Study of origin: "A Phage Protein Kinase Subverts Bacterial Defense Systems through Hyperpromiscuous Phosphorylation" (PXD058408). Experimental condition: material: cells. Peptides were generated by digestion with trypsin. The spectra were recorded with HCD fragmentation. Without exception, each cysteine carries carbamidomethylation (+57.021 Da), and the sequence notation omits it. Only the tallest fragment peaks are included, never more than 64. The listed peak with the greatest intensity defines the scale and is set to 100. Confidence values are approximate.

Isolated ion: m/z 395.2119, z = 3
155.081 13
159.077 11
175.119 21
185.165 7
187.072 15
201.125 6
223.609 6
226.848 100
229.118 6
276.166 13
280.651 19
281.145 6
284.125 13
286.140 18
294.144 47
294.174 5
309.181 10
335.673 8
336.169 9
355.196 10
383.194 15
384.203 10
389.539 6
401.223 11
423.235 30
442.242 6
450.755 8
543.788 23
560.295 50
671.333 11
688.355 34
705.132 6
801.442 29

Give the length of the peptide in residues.
10 residues.

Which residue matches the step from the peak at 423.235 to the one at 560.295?
It works out to 137.060, which fits histidine (H) (residue mass 137.059).

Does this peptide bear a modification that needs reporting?
No.

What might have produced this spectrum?
PGEVLQHFTR
Certainty: firm, 99%

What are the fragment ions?
y1 175.119
y2 276.166
y3 423.235
y4 560.295
y4(2+) 280.651
y5 688.355
y6 801.442
y6(2+) 401.223
y7(2+) 450.755
y9(2+) 543.788
b2 155.081
b3 284.125
b4 383.194
y5-NH3 671.333
y5-H2O(2+) 335.673
y5-NH3(2+) 336.169
y7-NH3(2+) 442.242
a4 355.196
precursor-NH3(3+) 389.539
GE-CO internal 159.077
GE internal 187.072
EV-CO internal 201.125
EV internal 229.118
GEV internal 286.140